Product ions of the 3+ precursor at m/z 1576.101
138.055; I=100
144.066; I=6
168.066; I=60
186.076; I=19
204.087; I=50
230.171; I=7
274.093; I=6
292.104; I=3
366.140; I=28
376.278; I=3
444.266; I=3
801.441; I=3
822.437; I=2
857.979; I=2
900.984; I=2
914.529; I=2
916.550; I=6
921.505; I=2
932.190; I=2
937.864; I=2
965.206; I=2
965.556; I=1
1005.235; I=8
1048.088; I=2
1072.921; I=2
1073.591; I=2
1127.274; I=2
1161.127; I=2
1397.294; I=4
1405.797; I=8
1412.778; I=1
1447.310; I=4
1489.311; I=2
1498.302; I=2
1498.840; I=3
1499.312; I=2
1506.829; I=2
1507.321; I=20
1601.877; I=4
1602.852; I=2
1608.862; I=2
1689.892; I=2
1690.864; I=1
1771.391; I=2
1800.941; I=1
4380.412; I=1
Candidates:
  (+229.16)-VDK(+229.16)DLQSLEDILHQVEN(+1913.68)K(+229.16) via the M+2 peak, very likely
Mods: a TMT 6/10/11-plex tag on the N-terminus, a TMT 6/10/11-plex tag on K3, an N-glycan of composition HexNAc4Hex5NeuAc1 on N17 and a TMT 6/10/11-plex tag on K18
Elemental formula: C188[13C]12H330N33[15N]3O92
Calculated monoisotopic mass: 4723.2564 Da
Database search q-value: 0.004
From protein: Fibrinogen gamma chain (FGG, P02679)
Location: 62-79
Organism: Homo sapiens
Residues whose order the peaks leave open: V1-D2, K3-D4, L5-D10, H13-E16
What each peak is:
ion	m/z
HexNAc fragment oxonium	138.055
HexNAc-2H2O oxonium	168.066
HexNAc oxonium	204.087
HexHexNAc oxonium	366.140
Y1²⁺	1507.321
HexNAc-H2O oxonium	186.076
Y1³⁺	1005.235
Y0²⁺	1405.797
cleaved tag	230.171
b4	916.550
NeuAc-H2O oxonium	274.093
HexNAc fragment oxonium	144.066
b10	1601.877
b2	444.266
b10²⁺	801.441
NeuAc oxonium	292.104
y1	376.278
Y2²⁺	1608.862
Y2³⁺	1072.921
b12²⁺	914.529
Y3²⁺	1689.892
b11²⁺	857.979
b16²⁺	1161.127

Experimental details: The sample was obtained from Homo sapiens. Experimental condition: run type: fraction series; material: synovial tissue; mixed groups: rheumatoid arthritis pools and osteoarthritis pools; extract: high pH reversed-phase peptide fraction. Peptides were produced with trypsin as the protease. Recorded with HCD fragmentation (instrument: Q Exactive).